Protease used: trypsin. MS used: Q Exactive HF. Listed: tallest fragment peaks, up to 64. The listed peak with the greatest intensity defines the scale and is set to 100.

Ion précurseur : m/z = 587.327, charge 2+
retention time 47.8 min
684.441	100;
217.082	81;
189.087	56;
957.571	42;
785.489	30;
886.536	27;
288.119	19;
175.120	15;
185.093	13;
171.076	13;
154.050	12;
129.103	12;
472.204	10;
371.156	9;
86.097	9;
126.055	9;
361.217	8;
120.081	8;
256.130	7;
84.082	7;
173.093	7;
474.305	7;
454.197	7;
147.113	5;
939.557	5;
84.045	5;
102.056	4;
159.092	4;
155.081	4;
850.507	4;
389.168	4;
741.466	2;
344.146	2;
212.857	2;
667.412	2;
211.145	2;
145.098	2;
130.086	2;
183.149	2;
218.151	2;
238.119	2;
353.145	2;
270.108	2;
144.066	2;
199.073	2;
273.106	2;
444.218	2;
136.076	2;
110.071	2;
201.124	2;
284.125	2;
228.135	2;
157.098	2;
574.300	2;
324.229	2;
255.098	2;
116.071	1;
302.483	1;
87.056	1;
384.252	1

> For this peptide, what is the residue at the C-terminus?
The residue is arginine (R).

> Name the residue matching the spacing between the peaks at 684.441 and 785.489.
A gap of 101.048 fits threonine (T), residue mass 101.048.

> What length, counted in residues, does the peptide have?
11 residues long.

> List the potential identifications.
SEATTPLLSVR (confident, 99%)

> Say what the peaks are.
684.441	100 y6;
217.082	81 b2;
189.087	56 a2;
957.571	42 y9;
785.489	30 y7;
886.536	27 y8;
288.119	19 b3;
175.120	15 y1;
185.093	13 ?;
171.076	13 ?;
154.050	12 ?;
129.103	12 ?;
472.204	10 b5-H2O;
371.156	9 b4-H2O;
86.097	9 imm(L/I);
126.055	9 ?;
361.217	8 y3;
120.081	8 ?;
256.130	7 ?;
84.082	7 ?;
173.093	7 internal AT;
474.305	7 y4;
454.197	7 ?;
147.113	5 ?;
939.557	5 y9-H2O;
84.045	5 imm(E-H2O);
102.056	4 imm(E);
159.092	4 ?;
155.081	4 internal AT-H2O;
850.507	4 ?;
389.168	4 b4;
741.466	2 ?;
344.146	2 ?;
212.857	2 ?;
667.412	2 y6-NH3;
211.145	2 internal PL;
145.098	2 internal AT-CO;
130.086	2 ?;
183.149	2 internal PL-CO;
218.151	2 ?;
238.119	2 ?;
353.145	2 ?;
270.108	2 b3-H2O;
144.066	2 ?;
199.073	2 b2-H2O;
273.106	2 ?;
444.218	2 ?;
136.076	2 ?;
110.071	2 ?;
201.124	2 internal LS;
284.125	2 ?;
228.135	2 ?;
157.098	2 ?;
574.300	2 ?;
324.229	2 internal PLL;
255.098	2 ?;
116.071	1 ?;
302.483	1 ?;
87.056	1 ?;
384.252	1 ?

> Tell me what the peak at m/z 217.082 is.
m/z 217.082 corresponds to b2, i.e. the first 2 residues (SE), charge 1+.

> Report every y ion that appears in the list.
y1, y3, y4, y6, y7, y8 and y9.

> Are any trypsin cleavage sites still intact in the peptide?
No missed cleavages.

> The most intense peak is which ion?
The ion observed at m/z 684.441 is y6. It represents the last 6 residues (PLLSVR), charge 1+.